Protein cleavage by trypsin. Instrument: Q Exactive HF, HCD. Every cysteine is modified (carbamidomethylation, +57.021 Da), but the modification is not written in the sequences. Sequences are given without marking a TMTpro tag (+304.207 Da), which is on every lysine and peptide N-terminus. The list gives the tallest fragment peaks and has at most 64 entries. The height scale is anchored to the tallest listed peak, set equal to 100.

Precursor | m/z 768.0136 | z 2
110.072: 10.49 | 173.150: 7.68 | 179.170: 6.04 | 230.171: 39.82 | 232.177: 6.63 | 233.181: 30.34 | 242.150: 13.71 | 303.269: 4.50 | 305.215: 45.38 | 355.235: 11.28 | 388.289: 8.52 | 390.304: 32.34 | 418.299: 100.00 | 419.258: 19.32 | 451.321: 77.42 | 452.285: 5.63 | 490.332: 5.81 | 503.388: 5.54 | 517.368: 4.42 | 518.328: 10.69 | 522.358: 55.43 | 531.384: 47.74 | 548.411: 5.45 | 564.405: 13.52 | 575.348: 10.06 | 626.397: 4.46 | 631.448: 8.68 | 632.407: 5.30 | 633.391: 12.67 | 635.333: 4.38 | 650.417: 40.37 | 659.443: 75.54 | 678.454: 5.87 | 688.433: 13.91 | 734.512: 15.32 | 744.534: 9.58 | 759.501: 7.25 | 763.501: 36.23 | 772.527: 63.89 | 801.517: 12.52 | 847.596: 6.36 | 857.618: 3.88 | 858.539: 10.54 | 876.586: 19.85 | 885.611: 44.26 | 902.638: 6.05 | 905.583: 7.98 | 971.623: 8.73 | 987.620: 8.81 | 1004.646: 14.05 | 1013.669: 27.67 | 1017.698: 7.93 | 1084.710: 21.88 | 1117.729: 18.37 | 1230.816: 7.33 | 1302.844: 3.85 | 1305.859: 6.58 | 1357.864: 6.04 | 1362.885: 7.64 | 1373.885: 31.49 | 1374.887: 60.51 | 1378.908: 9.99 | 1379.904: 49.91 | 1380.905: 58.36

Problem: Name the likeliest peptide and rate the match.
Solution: LLQLLQAK - secure, 99%

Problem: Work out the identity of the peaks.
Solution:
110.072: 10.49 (?) | 173.150: 7.68 (?) | 179.170: 6.04 (?) | 230.171: 39.82 (?) | 232.177: 6.63 (?) | 233.181: 30.34 (?) | 242.150: 13.71 (int(LQ)) | 303.269: 4.50 (?) | 305.215: 45.38 (whole tag) | 355.235: 11.28 (int(LQL)) | 388.289: 8.52 (?) | 390.304: 32.34 (a1) | 418.299: 100.00 (b1) | 419.258: 19.32 (?) | 451.321: 77.42 (y1) | 452.285: 5.63 (?) | 490.332: 5.81 (?) | 503.388: 5.54 (a2) | 517.368: 4.42 (?) | 518.328: 10.69 (?) | 522.358: 55.43 (y2) | 531.384: 47.74 (b2) | 548.411: 5.45 (?) | 564.405: 13.52 (?) | 575.348: 10.06 (?) | 626.397: 4.46 (?) | 631.448: 8.68 (a3) | 632.407: 5.30 (y3-H2O) | 633.391: 12.67 (y3-NH3) | 635.333: 4.38 (?) | 650.417: 40.37 (y3) | 659.443: 75.54 (b3) | 678.454: 5.87 (?) | 688.433: 13.91 (?) | 734.512: 15.32 (?) | 744.534: 9.58 (a4) | 759.501: 7.25 (prec-NH3²⁺) | 763.501: 36.23 (y4) | 772.527: 63.89 (b4) | 801.517: 12.52 (?) | 847.596: 6.36 (?) | 857.618: 3.88 (a5) | 858.539: 10.54 (?) | 876.586: 19.85 (y5) | 885.611: 44.26 (b5) | 902.638: 6.05 (?) | 905.583: 7.98 (?) | 971.623: 8.73 (?) | 987.620: 8.81 (y6-NH3) | 1004.646: 14.05 (y6) | 1013.669: 27.67 (b6) | 1017.698: 7.93 (?) | 1084.710: 21.88 (b7) | 1117.729: 18.37 (y7) | 1230.816: 7.33 (?) | 1302.844: 3.85 (?) | 1305.859: 6.58 (?) | 1357.864: 6.04 (?) | 1362.885: 7.64 (?) | 1373.885: 31.49 (?) | 1374.887: 60.51 (?) | 1378.908: 9.99 (?) | 1379.904: 49.91 (?) | 1380.905: 58.36 (?)